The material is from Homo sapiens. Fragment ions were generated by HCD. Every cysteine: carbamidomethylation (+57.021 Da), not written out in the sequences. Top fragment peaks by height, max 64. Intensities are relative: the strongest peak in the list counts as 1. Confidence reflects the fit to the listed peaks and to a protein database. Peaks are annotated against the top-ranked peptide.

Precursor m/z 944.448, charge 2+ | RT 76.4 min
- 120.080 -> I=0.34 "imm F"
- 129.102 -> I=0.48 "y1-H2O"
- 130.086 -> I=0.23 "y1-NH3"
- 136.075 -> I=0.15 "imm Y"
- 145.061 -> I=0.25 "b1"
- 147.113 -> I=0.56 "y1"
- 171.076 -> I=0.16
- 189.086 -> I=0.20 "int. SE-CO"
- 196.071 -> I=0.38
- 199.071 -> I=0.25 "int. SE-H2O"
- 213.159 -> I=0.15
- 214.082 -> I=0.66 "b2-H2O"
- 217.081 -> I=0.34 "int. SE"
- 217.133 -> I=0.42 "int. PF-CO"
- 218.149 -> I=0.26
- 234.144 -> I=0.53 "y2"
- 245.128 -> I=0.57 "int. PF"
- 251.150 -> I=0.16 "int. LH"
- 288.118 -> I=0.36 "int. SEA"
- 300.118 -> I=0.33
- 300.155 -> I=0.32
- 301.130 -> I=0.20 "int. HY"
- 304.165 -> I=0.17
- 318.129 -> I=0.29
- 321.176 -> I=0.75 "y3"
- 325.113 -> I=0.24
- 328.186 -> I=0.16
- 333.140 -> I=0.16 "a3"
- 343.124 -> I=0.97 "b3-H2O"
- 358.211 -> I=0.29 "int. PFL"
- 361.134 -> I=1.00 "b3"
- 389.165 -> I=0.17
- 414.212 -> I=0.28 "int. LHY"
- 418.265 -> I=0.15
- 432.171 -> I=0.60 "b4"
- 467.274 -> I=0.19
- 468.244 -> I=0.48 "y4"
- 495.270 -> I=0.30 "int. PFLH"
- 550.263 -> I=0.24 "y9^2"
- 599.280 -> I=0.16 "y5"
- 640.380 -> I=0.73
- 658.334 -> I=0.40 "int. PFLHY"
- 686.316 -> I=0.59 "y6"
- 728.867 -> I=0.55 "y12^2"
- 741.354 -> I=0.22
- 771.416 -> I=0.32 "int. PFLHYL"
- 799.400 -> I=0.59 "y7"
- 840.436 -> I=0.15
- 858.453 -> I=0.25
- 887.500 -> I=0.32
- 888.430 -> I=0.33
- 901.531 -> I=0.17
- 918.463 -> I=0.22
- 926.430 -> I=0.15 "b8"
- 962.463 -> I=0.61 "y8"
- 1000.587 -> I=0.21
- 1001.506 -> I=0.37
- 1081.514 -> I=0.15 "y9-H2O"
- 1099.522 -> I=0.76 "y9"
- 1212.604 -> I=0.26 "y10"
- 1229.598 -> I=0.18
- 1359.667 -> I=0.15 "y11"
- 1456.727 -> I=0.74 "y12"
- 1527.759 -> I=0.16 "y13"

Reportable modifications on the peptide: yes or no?
Yes, carbamylation on the N-terminus.

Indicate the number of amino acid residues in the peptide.
16 amino acid residues.

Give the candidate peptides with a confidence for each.
[Carbamyl]-TSEAPFLHYLSMFSSK (prob. 99%)